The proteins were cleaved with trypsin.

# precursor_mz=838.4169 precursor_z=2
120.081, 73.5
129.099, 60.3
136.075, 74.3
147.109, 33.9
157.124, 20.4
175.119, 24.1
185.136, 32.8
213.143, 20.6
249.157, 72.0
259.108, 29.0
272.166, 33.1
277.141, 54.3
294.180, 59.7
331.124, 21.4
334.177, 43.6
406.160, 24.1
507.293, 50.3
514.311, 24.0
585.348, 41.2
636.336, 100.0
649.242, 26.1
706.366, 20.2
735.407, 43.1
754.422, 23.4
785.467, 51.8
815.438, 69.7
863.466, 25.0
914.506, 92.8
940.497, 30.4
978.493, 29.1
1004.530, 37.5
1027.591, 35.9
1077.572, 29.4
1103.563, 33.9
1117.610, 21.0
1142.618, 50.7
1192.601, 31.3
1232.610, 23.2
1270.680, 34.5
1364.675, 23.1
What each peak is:
mz,ion
136.075,immonium Y
175.119,y1
331.124,b3
754.422,y6
940.497,y7
1103.563,y8
1232.610,y9
Candidate sequences:
- TNDLEYWLSEHLR, likely, 75%
- something else, long shot, 25%